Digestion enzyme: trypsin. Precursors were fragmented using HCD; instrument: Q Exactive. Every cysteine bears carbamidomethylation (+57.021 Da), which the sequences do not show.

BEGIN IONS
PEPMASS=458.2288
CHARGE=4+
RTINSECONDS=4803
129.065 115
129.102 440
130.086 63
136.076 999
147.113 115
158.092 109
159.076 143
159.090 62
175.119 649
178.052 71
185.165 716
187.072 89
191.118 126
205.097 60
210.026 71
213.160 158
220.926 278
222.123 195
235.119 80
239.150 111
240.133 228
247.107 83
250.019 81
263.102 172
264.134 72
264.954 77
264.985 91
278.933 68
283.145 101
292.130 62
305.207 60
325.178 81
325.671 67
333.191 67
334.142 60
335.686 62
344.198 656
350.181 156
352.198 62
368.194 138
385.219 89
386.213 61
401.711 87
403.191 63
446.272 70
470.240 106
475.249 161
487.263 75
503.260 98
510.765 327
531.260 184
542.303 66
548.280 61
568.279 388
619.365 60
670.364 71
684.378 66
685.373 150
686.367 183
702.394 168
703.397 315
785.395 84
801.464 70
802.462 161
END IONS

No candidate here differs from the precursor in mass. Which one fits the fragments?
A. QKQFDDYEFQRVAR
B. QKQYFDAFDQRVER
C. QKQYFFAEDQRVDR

Select B (QKQYFDAFDQRVER). A count of matched b and y ions gives 2 for A, 8 for B and 4 for C.

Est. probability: 0.99
Assignments: 136.076 is imm. Y, 158.092 is y(1)-NH3, 159.076 is DA-CO internal, 175.119 is y(1), 187.072 is DA internal, 239.150 is b(2)-H2O, 240.133 is b(2)-NH3, 263.102 is FD internal, 264.134 is QY-CO internal, 292.130 is QY internal, 334.142 is FDA internal, 335.686 is y(5)-NH3++, 344.198 is y(5)++, 368.194 is b(3)-NH3, 385.219 is b(3), 401.711 is y(6)++, 475.249 is y(7)++, 510.765 is y(8)++, 531.260 is b(4)-NH3, 542.303 is y(4)-NH3, 548.280 is b(4), 568.279 is y(9)++, 670.364 is y(5)-NH3, 785.395 is y(6)-NH3